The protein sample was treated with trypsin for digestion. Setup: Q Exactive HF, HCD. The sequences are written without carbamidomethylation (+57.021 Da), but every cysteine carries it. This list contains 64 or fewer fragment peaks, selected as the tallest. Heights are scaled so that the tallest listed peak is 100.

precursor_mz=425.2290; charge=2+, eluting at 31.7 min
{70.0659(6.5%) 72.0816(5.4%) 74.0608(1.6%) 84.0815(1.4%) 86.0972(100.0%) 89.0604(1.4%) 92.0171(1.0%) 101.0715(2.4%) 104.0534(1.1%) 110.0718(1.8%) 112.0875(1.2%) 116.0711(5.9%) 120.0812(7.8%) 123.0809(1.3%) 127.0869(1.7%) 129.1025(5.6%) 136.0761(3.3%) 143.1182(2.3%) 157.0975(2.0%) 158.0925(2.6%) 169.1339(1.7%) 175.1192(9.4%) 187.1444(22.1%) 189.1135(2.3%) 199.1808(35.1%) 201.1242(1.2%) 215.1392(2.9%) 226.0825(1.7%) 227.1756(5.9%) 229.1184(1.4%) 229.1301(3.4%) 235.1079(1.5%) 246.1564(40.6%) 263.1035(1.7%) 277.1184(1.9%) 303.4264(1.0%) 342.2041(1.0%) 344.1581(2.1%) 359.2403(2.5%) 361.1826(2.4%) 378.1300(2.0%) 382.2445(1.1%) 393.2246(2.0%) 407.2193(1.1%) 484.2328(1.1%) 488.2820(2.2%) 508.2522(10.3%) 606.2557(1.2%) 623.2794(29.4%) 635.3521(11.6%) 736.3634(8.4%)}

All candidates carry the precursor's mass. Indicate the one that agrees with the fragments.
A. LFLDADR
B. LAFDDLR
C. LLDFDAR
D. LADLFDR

Pick C, LLDFDAR.

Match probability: 0.99
Ions assigned: y1+ = 175.1192, y2+ = 246.1564, y3+ = 361.1826, y4+ = 508.2522, y5+ = 623.2794, y6+ = 736.3634, b2+ = 227.1756, b3+ = 342.2041, y1-NH3+ = 158.0925, y2-NH3+ = 229.1301, y3-NH3+ = 344.1581, y5-NH3+ = 606.2557, a2+ = 199.1808, int LD-CO = 201.1242, int LD = 229.1184, int DF-CO = 235.1079, int DF = 263.1035, int DFD = 378.1300, imm. L/I = 86.0972, imm. R-NH3 = 112.0875, imm. F = 120.0812